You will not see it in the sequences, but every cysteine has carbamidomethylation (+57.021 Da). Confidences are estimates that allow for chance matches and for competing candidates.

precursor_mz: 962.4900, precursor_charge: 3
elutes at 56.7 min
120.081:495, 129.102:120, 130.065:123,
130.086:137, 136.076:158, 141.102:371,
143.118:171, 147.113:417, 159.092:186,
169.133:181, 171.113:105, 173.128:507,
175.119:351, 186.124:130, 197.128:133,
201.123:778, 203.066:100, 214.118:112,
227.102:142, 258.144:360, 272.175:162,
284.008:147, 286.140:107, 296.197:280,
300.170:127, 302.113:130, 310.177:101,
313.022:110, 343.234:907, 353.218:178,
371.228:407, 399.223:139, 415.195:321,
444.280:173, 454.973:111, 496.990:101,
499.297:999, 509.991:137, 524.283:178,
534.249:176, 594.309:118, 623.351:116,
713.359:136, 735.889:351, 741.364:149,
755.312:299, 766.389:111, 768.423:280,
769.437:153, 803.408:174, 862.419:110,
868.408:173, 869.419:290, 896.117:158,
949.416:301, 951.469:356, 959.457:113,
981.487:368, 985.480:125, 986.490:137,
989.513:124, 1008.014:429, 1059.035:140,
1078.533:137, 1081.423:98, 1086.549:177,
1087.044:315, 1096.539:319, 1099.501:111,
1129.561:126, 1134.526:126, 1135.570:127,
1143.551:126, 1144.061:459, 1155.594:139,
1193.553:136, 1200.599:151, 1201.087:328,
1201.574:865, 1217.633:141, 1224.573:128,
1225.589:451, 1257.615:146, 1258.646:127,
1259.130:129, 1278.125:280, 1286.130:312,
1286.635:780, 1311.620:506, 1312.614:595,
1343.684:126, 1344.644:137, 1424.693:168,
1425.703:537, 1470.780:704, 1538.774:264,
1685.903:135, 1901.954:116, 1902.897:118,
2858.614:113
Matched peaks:
- y1, 147.113
- y3, 343.234
- y4, 444.280
- y9, 1096.539
- y10, 1225.589
- y11, 1312.614
- y12, 1425.703
- y12 2+, 713.359
- y13, 1538.774
- y16, 1901.954
- y16 2+, 951.469
- y17 2+, 1008.014
- y19 2+, 1087.044
- y20 2+, 1144.061
- y21 2+, 1201.574
- y23 2+, 1286.635
- b2, 201.123
- b4, 371.228
- b12, 1200.599
- y1-H2O, 129.102
- y1-NH3, 130.086
- y9-H2O, 1078.533
- y20-NH3 2+, 1135.570
- y23-NH3 2+, 1278.125
- b3-H2O, 296.197
- b4-H2O, 353.218
- b24-H2O 2+, 1311.620
- a2, 173.128
- int IG-CO, 143.118
- int PV-CO, 169.133
- int IG, 171.113
- int PV, 197.128
- int SIG, 258.144
- int GLD, 286.140
- int IGLD, 399.223
- Imm-F, 120.081
- Imm-Y, 136.076
ID: LSIGLDNGTISEFILSEDYN[+0.9840]KMTPVK
Reliability: 0.99
Molecular formula: C128H205N29O44S | Monoisotopic mass: 2884.4416 Da | Precursor error: +2.3 ppm | Explained intensity: 51% | Source protein: WD repeat and FYVE domain-containing protein 2 (WDFY2, Q96P53) | Location: 83-108 | Taxon: Homo sapiens | Neutral mass: 2884.448 Da | Order not fixed by the main ion series: L1-S2, G8-T9, S11-E12, D18-M22, P24-V25

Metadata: Species sampled: Homo sapiens. The digest was prepared with trypsin. Frag. method: HCD.